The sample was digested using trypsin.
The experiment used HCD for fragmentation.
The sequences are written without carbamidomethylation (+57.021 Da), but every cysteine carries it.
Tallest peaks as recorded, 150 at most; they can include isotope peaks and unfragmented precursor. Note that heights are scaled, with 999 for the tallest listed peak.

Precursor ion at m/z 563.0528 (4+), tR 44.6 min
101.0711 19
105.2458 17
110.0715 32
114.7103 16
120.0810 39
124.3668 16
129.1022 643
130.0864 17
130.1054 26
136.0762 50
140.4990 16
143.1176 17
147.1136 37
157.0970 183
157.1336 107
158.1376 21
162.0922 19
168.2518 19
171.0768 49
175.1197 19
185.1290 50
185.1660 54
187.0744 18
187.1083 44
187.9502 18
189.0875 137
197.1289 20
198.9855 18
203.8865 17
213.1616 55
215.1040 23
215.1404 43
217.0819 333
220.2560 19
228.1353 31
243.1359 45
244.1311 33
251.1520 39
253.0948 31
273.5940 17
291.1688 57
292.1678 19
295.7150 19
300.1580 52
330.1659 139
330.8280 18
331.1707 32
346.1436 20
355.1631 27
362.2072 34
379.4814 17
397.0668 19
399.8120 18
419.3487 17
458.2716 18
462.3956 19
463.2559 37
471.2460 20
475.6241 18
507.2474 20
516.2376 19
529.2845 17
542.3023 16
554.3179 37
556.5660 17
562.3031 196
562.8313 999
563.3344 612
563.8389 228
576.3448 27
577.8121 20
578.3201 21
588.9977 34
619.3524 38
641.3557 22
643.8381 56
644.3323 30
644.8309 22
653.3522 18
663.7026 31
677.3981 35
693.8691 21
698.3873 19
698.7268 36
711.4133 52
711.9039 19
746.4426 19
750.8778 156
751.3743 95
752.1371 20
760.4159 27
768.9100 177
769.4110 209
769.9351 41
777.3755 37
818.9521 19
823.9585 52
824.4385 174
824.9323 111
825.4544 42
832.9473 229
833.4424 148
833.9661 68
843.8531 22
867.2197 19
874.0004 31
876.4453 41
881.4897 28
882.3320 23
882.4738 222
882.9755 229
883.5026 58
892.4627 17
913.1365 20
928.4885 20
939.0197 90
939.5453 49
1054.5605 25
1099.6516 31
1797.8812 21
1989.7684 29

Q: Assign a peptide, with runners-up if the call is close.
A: GVSEIVQN[Deamidated]GKHFKFTITAGSK [98%]

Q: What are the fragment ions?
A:
m/z 147.1136: y1
m/z 291.1688: y3
m/z 362.2072: y4
m/z 463.2559: y5
m/z 576.3448: y6
m/z 677.3981: y7
m/z 824.4385: y8
m/z 711.4133: y13++
m/z 768.9100: y14++
m/z 832.9473: y15++
m/z 882.4738: y16++
m/z 939.0197: y17++
m/z 698.3873: y19+++
m/z 157.0970: b2
m/z 244.1311: b3
m/z 130.0864: y1-NH3
m/z 760.4159: y14-NH3++
m/z 355.1631: b4-H2O
m/z 129.1022: a2
m/z 330.1659: internal SEI
m/z 101.0711: imm. Q
m/z 110.0715: imm. H
m/z 120.0810: imm. F
m/z 130.1054: a2 M+1
m/z 331.1707: internal SEI M+1
m/z 698.7268: y19+++ M+1
m/z 769.4110: y14++ M+1
m/z 833.4424: y15++ M+1
m/z 882.9755: y16++ M+1

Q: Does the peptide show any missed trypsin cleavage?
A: 2, on the C-terminal side of K10 and K13.